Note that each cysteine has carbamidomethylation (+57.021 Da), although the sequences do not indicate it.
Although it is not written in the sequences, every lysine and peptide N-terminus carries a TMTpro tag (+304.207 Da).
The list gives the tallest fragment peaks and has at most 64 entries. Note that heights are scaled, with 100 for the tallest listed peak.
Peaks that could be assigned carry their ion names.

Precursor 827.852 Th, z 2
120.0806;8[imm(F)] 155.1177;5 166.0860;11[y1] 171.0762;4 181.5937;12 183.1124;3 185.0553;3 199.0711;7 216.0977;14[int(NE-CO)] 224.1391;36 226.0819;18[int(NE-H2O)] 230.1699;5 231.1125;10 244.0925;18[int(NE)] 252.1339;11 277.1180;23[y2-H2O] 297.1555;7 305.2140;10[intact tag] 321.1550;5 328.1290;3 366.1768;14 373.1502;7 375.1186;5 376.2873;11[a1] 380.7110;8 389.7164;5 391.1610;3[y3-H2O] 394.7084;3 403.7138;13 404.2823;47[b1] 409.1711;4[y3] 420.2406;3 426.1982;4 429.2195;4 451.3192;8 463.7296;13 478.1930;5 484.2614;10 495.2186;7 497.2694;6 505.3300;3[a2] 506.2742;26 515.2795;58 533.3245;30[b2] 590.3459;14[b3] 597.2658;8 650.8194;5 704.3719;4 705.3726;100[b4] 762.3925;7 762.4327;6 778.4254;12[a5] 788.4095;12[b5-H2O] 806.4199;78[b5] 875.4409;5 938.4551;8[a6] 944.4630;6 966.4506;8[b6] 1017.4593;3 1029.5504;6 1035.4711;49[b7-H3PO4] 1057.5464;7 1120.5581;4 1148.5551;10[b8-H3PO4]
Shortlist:
1. VEGDTCS(+79.97)LNEF (confidence 0.99)
Molecular formula: C60[13C]7H105N14[15N]2O28PS | Theoretical neutral mass: 1653.6918 Da | Share of listed intensity explained: 57% | Taxon: Mus musculus | Stretches of unproven order: S7-L8, N9-E10

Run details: The sample material stems from Mus musculus. Experimental condition: strain: Collaborative Cross strains (mixed in multiplex); material: heart; treatment: fasted 6 hours; extract: Fe-NTA phosphopeptide enrichment; multiplexed samples: male and female mice of 58 Collaborative Cross strains plus pooled reference. The peptides result from digestion with trypsin. Method used for fragmentation: HCD.